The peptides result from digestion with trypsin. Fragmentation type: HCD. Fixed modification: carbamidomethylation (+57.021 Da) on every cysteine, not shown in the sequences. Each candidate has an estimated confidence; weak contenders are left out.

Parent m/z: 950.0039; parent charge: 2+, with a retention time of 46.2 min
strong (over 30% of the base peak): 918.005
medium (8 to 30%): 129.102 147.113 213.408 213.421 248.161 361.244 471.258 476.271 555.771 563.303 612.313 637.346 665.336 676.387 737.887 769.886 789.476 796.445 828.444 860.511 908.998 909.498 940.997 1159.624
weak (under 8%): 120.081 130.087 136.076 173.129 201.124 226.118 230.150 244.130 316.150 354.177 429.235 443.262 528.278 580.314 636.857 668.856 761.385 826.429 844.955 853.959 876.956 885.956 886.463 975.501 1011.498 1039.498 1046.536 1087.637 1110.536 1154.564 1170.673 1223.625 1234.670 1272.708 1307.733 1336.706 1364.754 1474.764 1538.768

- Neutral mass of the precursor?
  Taking the proton mass 1.00728 off the m/z and then multiplying by 2 gives 1897.993 Da.

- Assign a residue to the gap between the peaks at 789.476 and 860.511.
  For a gap of 71.035, the match is alanine (A), with residue mass 71.037.

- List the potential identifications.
  KN(deam)GGLGHM(ox)NIALLSDLTK (99%)

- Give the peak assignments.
  y1 (147.113) | y2 (248.161) | y3 (361.244) | y4 (476.271) | y5 (563.303) | y6 (676.387) | y7 (789.476) | y8 (860.511) | y10 (1087.637) | y11 (1234.670) | y16^2+ (828.444) | y17^2+ (885.956) | b2 (244.130) | b5 (471.258) | b6 (528.278) | b7 (665.336) | b10 (1039.498) | b11 (1110.536) | b11^2+ (555.771) | b12 (1223.625) | b12^2+ (612.313) | b13 (1336.706) | b13^2+ (668.856) | b15 (1538.768) | b15^2+ (769.886) | b16^2+ (826.429) | b17^2+ (876.956) | y1-H2O (129.102) | y1-NH3 (130.087) | y2-H2O (230.150) | y11-CH4SO (1170.673) | y12-CH4SO (1307.733) | y13-CH4SO (1364.754) | y16-CH4SO^2+ (796.445) | y17-CH4SO^2+ (853.959) | b2-H2O (226.118) | b10-CH4SO (975.501) | b11-CH4SO (1046.536) | b12-CH4SO (1159.624) | b13-CH4SO (1272.708) | b15-CH4SO (1474.764) | a5 (443.262) | a7 (637.346) | precursor-CH4SO^2+ (918.005) | precursor-H2O^2+ (940.997) | internal-LS-CO (173.129) | internal-LS (201.124) | internal-LSD (316.150) | internal-LLSD (429.235) | y17^2+ M+1 (886.463)

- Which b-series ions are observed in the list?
  b2, b5, b6, b7, b10, b11, b12, b13, b15, b16 and b17.

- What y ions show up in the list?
  y1, y2, y3, y4, y5, y6, y7, y8, y10, y11, y16 and y17.